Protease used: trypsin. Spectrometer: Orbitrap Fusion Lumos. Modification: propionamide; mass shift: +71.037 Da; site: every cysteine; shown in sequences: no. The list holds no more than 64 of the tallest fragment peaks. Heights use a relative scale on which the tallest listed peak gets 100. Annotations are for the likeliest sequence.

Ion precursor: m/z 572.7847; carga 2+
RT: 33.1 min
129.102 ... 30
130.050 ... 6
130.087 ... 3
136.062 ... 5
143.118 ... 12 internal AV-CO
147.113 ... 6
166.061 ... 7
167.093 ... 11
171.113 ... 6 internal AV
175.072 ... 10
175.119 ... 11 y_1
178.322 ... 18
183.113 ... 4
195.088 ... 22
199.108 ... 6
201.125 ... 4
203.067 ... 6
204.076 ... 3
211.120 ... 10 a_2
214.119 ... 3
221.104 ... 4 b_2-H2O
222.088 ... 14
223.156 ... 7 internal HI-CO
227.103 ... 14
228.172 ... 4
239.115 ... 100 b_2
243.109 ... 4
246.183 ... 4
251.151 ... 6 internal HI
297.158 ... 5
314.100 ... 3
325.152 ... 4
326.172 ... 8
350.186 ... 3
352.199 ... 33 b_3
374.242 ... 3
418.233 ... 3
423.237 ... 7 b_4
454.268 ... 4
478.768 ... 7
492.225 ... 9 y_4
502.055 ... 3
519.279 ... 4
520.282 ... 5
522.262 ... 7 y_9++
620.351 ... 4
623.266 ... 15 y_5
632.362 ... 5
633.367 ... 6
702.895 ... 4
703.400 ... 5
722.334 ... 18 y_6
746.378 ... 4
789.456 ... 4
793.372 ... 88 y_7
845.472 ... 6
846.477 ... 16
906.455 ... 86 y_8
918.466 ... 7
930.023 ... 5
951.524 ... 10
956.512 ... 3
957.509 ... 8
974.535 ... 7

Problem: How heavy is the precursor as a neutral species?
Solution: By the relation M = (m/z − 1.00728) × 2, M is 1143.555 Da.

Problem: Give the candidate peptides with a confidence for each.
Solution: THIAVMGMER (confident, 99%)

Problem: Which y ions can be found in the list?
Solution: y1, y4, y5, y6, y7, y8 and y9.

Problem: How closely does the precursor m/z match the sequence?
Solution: Expected m/z 572.7837; deviation +1.7 ppm.